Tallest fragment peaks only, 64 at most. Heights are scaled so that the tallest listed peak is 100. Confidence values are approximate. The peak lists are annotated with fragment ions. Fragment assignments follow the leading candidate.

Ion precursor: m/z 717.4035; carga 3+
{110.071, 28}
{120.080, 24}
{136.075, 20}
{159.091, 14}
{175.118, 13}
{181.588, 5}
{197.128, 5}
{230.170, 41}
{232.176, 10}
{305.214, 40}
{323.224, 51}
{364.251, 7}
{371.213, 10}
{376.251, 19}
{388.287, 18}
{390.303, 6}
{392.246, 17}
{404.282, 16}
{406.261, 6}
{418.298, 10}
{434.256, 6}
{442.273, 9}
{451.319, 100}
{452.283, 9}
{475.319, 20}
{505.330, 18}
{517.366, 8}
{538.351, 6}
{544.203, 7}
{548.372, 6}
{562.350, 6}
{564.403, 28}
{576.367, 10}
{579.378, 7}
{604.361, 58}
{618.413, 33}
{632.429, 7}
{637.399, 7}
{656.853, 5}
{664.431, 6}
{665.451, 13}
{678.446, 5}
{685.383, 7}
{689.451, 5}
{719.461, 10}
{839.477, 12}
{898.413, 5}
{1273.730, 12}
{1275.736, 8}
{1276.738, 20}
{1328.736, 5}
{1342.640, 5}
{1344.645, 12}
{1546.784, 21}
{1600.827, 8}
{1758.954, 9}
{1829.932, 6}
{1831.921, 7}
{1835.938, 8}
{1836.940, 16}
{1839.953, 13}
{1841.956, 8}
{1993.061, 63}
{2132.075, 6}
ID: unknown

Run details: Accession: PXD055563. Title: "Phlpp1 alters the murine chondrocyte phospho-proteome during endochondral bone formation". Species of origin: Mus musculus. The sample: material: chondrocytes; extract: total protein (unenriched); fraction: 03. Proteins were digested with trypsin. Analysis was carried out on Orbitrap Fusion Lumos.